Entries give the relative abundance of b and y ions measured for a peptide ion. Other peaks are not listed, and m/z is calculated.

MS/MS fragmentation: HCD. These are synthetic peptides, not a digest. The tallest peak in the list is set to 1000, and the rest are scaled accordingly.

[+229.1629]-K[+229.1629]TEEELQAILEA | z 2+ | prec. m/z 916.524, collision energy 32
332.182 (10) [y(3)]
587.428 (10) [b(1)]
594.847 (100) [b(6)++]
658.877 (590) [b(7)++]
694.395 (1000) [b(8)++]
750.937 (270) [b(9)++]
807.479 (60) [b(10)++]
872.001 (30) [b(11)++]
1075.604 (20) [b(5)]
1188.688 (20) [b(6)]
1316.746 (20) [b(7)]
1387.783 (20) [b(8)]

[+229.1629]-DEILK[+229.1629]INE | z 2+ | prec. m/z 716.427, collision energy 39
148.060 (20) [y(1)]
262.103 (40) [y(2)]
345.197 (620) [b(1)]
474.240 (920) [b(2)]
529.337 (1000) [b(5)++]
585.879 (340) [b(6)++]
587.324 (660) [b(3)]
642.900 (320) [b(7)++]
700.408 (550) [b(4)]
732.445 (290) [y(4)]
845.529 (210) [y(5)]
958.613 (110) [y(6)]
1057.666 (30) [b(5)]
1087.656 (100) [y(7)]

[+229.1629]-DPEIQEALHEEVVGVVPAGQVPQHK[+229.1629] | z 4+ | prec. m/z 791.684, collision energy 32
257.171 (60) [y(2)++]
345.197 (120) [b(1)]
369.727 (460) [y(4)++]
376.276 (220) [y(1)]
419.261 (60) [y(5)++]
511.801 (40) [y(7)++]
513.335 (200) [y(2)]
571.292 (20) [b(3)]
595.846 (400) [y(9)++]
631.833 (140) [b(9)++]
641.393 (20) [y(3)]
645.380 (120) [y(10)++]
680.379 (40) [y(17)+++]
684.377 (60) [b(4)]
694.914 (20) [y(11)++]
696.354 (200) [b(10)++]
723.425 (120) [y(12)++]
738.446 (1000) [y(4)]
760.875 (500) [b(11)++]
772.959 (100) [y(13)++]
810.409 (420) [b(12)++]
812.435 (40) [b(5)]
822.493 (40) [y(14)++]
837.514 (80) [y(5)]
859.944 (320) [b(13)++]
887.015 (40) [y(15)++]
888.454 (500) [b(14)++]
937.989 (480) [b(15)++]
941.478 (60) [b(6)]
951.536 (60) [y(16)++]
987.523 (480) [b(16)++]
1012.515 (120) [b(7)]
1022.594 (40) [y(7)]
1093.632 (20) [y(8)]
1100.078 (40) [b(19)++]
1125.599 (180) [b(8)]
1164.108 (60) [b(20)++]
1190.684 (220) [y(9)]
1213.642 (40) [b(21)++]

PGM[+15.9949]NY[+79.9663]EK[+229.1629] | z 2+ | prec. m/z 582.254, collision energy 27
155.081 (90) [b(2)]
302.117 (680) [b(3)]
376.276 (700) [y(1)]
416.160 (250) [b(4)]
431.699 (200) [y(4)++]
505.217 (1000) [y(5)++]
505.318 (840) [y(2)]
533.728 (710) [y(6)++]
659.190 (290) [b(5)]
748.348 (480) [y(3)]
788.232 (230) [b(6)]
862.391 (890) [y(4)]
1009.426 (90) [y(5)]
1066.448 (190) [y(6)]

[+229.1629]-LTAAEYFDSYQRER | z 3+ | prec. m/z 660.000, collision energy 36
175.119 (300) [y(1)]
230.635 (10) [y(3)++]
294.664 (20) [y(4)++]
304.162 (70) [y(2)]
343.254 (150) [b(1)]
376.196 (40) [y(5)++]
419.712 (1000) [y(6)++]
444.302 (100) [b(2)]
460.263 (20) [y(3)]
477.225 (40) [y(7)++]
515.339 (220) [b(3)]
550.760 (40) [y(8)++]
586.376 (350) [b(4)]
588.321 (20) [y(4)]
632.291 (210) [y(9)++]
696.813 (20) [y(10)++]
715.419 (720) [b(5)]
732.331 (40) [y(11)++]
751.385 (20) [y(5)]
767.850 (50) [y(12)++]
818.374 (190) [y(13)++]
837.920 (60) [b(12)++]
838.417 (190) [y(6)]
878.482 (270) [b(6)]
902.441 (110) [b(13)++]
953.444 (40) [y(7)]
1025.551 (30) [b(7)]
1100.512 (20) [y(8)]
1140.578 (220) [b(8)]
1227.609 (20) [b(9)]
1263.575 (20) [y(9)]

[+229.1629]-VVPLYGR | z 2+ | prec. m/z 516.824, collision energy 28
175.119 (400) [y(1)]
232.140 (60) [y(2)]
329.239 (660) [b(1)]
395.204 (70) [y(3)]
428.307 (1000) [b(2)]
605.341 (740) [y(5)]
638.444 (620) [b(4)]
704.409 (680) [y(6)]
801.507 (350) [b(5)]
858.529 (320) [b(6)]

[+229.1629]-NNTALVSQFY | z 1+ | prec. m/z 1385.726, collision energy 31
329.150 (10) [y(2)]
344.213 (80) [b(1)]
458.256 (120) [b(2)]
559.304 (240) [b(3)]
630.341 (670) [b(4)]
743.425 (1000) [b(5)]
842.493 (650) [b(6)]
929.525 (230) [b(7)]
1057.584 (190) [b(8)]
1204.652 (110) [b(9)]

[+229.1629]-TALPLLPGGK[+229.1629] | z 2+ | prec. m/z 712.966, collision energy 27
331.218 (110) [b(1)]
376.276 (50) [y(1)]
402.255 (220) [b(2)]
433.297 (30) [y(2)]
455.800 (30) [y(7)++]
490.319 (20) [y(3)]
515.339 (1000) [b(3)]
587.371 (790) [y(4)]
700.456 (120) [y(5)]
725.476 (150) [b(5)]
813.540 (20) [y(6)]
838.560 (420) [b(6)]
910.592 (780) [y(7)]
1023.676 (70) [y(8)]
1094.714 (50) [y(9)]

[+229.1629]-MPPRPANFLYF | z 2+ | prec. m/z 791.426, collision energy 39
166.086 (70) [y(1)]
329.150 (220) [y(2)]
361.211 (1000) [b(1)]
458.263 (60) [b(2)]
497.279 (110) [b(7)++]
562.798 (80) [y(9)++]
570.813 (370) [b(8)++]
627.355 (340) [b(9)++]
708.887 (160) [b(10)++]
711.417 (30) [b(4)]
871.435 (30) [y(7)]
993.550 (40) [b(7)]
1124.589 (100) [y(9)]
1140.619 (60) [b(8)]
1221.641 (630) [y(10)]
1253.703 (50) [b(9)]

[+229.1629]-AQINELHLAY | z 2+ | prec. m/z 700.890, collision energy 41
182.081 (40) [y(1)]
253.118 (20) [y(2)]
301.207 (140) [b(1)]
429.266 (480) [b(2)]
503.261 (10) [y(4)]
518.293 (50) [b(7)++]
542.350 (280) [b(3)]
656.393 (360) [b(4)]
785.435 (1000) [b(5)]
898.520 (410) [b(6)]